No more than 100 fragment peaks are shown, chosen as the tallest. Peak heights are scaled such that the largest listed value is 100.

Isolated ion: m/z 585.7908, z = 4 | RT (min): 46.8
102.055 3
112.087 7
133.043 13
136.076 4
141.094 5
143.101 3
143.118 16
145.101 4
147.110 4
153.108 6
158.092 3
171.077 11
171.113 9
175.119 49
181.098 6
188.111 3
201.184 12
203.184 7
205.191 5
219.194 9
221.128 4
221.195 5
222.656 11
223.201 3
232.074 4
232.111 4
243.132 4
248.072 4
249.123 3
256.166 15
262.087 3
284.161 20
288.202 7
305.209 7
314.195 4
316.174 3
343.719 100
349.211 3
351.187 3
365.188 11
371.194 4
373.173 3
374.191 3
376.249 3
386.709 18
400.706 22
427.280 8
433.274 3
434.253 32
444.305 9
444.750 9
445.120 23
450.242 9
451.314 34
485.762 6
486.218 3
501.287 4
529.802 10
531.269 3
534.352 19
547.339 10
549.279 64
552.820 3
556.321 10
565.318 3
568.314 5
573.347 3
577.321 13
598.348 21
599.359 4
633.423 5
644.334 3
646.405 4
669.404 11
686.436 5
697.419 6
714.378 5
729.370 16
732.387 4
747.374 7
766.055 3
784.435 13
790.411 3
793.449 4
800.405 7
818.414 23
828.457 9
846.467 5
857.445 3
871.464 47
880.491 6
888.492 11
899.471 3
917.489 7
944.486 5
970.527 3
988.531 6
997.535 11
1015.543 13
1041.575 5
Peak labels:
549.28 b(2)
451.31 y(1)
434.25 b(1)
818.41 b(5)
598.35 y(2)
534.35 y(2)-CH4SO
729.37 b(4)-H2O
133.04 immonium C(cam)
747.37 b(4)
800.41 b(5)-H2O
305.21 intact tag
917.49 b(6)
697.42 y(3)
988.53 b(7)
880.49 y(5)-CH4SO
633.42 y(3)-CH4SO
944.49 y(5)
793.45 y(4)-CH4SO
599.36 y(2) isotope
790.41 a(5)
970.53 b(7)-H2O
857.45 y(4)
102.06 immonium E
899.47 b(6)-H2O
349.21 y(3)^2
531.27 b(2)-H2O
ID: [iTRAQ8plex]-EDPTAVAC[Carbamidomethyl]TFSC[Carbamidomethyl]VM[Oxidation]K[iTRAQ8plex] - very high
Modifications: an iTRAQ 8-plex tag on the N-terminus, carbamidomethylation on C8, carbamidomethylation on C12, oxidation on M14 and an iTRAQ 8-plex tag on K15 | Matched intensity: 30% | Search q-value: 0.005 | Protein: Coatomer subunit gamma-1 (Copg1, Q4AEF8) | Location: 715-729 | Order taken from the database: P3-T4, C8-F10

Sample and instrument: The sample under study is from Rattus rattus. The sample: material: INS-1E insulinoma cells; strain: INS-1E. Proteolysis: trypsin. Instrument used: LTQ Orbitrap Velos. Fragmentation used: HCD.